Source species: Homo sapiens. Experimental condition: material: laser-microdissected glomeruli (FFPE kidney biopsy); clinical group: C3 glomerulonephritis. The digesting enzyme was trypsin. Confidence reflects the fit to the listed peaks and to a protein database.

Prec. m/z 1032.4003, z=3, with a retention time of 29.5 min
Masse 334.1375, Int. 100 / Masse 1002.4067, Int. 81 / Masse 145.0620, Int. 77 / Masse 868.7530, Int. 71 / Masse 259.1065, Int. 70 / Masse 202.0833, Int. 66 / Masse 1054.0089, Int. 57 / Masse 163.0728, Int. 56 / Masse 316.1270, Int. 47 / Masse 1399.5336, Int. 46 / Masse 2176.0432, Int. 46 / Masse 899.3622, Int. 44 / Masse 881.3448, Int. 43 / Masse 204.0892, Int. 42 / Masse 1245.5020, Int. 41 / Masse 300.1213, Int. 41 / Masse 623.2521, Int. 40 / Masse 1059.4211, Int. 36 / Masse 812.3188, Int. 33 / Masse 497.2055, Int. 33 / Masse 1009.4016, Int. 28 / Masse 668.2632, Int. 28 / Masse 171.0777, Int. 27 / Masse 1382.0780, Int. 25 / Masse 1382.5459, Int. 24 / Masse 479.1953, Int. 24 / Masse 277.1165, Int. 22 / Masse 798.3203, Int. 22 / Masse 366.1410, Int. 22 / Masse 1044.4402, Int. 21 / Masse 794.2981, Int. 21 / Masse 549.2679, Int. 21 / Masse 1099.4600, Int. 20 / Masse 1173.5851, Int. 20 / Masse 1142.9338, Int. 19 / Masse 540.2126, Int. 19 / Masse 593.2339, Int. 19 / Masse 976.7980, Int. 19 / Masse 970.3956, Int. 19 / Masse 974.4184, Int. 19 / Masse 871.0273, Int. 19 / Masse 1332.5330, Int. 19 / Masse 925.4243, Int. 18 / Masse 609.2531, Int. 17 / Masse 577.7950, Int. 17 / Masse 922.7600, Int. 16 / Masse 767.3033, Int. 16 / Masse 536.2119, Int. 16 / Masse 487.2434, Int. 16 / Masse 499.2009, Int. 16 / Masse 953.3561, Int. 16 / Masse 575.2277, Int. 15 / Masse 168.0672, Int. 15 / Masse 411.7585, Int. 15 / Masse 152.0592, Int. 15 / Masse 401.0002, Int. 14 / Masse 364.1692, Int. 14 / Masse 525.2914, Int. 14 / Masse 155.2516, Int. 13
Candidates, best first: {"GGSGGSHGGGSGFGGESGGSYGGGEEASGSGGGYGGGSG": "99%"}
Chemical formula: C121H171N41O56
Mass error: -0.1 ppm
Bond coverage: 19 of 38
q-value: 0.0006
Precursor neutral mass: 3094.179 Da
Cleavage: one end was not made by the enzyme
Interpreted peaks: 145.0620 = y2-H2O+ | 163.0728 = y2+ | 202.0833 = b3+ | 259.1065 = b4+ | 277.1165 = y4+ | 316.1270 = b5+ | 334.1375 = y5+ | 479.1953 = y6-H2O+ | 497.2055 = y6+ | 536.2119 = y7-H2O+ | 540.2126 = b7+ | 593.2339 = y8-H2O+ | 623.2521 = b16++ | 668.2632 = y9+ | 767.3033 = b20++ | 794.2981 = y11-H2O+ | 798.3203 = b11+ | 812.3188 = y11+ | 881.3448 = y12-H2O+ | 899.3622 = y12+ | 970.3956 = y13+ | 974.4184 = a13+ | 1002.4067 = b13+ | 1059.4211 = b14+ | 1245.5020 = b16+ | 1332.5330 = b17+ | 1399.5336 = y18+